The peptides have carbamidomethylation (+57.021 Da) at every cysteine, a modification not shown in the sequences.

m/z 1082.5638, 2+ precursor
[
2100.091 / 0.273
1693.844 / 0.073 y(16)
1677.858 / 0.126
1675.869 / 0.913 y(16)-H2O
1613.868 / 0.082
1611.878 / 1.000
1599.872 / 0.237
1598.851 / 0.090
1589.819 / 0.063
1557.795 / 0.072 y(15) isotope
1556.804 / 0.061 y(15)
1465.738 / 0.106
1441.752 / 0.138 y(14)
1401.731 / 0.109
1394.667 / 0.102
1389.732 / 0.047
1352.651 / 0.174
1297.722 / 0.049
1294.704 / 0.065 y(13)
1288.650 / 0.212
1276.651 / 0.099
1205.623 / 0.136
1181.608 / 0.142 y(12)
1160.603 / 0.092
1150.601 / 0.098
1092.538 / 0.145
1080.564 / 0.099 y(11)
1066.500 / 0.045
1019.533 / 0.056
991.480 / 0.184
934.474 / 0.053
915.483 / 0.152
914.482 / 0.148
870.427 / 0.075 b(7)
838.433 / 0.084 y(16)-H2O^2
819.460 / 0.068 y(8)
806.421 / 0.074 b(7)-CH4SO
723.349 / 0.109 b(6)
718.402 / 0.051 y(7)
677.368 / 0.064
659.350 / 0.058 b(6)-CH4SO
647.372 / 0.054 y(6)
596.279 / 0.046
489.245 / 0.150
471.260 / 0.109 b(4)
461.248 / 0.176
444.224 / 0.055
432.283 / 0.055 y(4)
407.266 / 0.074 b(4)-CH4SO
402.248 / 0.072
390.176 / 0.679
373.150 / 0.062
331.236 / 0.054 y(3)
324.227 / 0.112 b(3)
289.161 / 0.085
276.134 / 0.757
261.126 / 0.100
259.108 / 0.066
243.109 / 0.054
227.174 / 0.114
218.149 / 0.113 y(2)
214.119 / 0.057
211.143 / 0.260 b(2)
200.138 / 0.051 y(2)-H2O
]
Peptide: PIIM(+15.99)HDFLTGGFTANTTLAK
Conf.: very likely
Other contenders: nothing close
PTMs: oxidation on M4
Calculated mass: 2163.1034 Da
Precursor mass error: +4.4 ppm
Share of listed intensity explained: 32%
Source protein: Ribulose bisphosphate carboxylase large chain (cbbL, Q44176)
Protein positions: 258-277
Observed mass: 2163.113 Da
Termini: one end was not made by the enzyme

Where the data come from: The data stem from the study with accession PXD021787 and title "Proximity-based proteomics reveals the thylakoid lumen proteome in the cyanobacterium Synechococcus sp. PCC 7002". Species in the dataset: Synechococcus sp. and Picosynechococcus sp. PCC 7002. Conditions of this sample: strain: PCC 7002; material: cells; medium: A+ medium, 37 °C, continuous light; treatment: biotin-phenol 2.5 mM 30 min then H2O2 10 mM 1 min (APEX2 labelling); extract: streptavidin enrichment of biotinylated proteins, on-bead trypsin digest. Protease for the digest: trypsin. Spectrometer: Q Exactive HF-X. Where isotope peaks gave a fragment's charge, it was converted to its singly charged m/z.